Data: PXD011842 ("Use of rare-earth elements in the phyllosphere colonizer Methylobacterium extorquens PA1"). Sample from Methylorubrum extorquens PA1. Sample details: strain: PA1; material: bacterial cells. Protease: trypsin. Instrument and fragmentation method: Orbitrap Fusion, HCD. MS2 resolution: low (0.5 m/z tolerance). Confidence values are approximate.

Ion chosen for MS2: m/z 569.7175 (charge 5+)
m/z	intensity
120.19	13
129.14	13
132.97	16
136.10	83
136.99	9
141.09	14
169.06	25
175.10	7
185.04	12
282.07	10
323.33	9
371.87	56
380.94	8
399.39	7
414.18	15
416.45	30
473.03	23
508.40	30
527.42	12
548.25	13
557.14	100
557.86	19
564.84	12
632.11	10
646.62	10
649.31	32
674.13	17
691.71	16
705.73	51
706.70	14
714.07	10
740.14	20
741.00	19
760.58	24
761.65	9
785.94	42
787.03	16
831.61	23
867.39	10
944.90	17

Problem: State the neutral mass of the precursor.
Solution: Computed: 2843.551 Da. Method: (m/z − 1.00728) × 5.

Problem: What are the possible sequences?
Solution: KDLGLFANLRPAIC[+57.0215]YPALADASALKR [0.99]

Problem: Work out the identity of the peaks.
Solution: 120.19 = Imm-F | 136.10 = Imm-Y | 175.10 = y1 | 323.33 = y6(2+) | 380.94 = y7(2+) | 399.39 = y3-NH3 | 414.18 = b4 | 416.45 = y3 | 473.03 = y9(2+) | 508.40 = y10(2+) | 527.42 = b5 | 557.14 = y11(2+) | 649.31 = b12(2+) | 705.73 = b13(2+) | 760.58 = y7 | 761.65 = y7 isotope | 831.61 = y8 | 867.39 = b15(2+)

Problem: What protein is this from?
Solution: 3-isopropylmalate dehydrogenase (leuB, A0AAX3WA53), residues 98 to 123.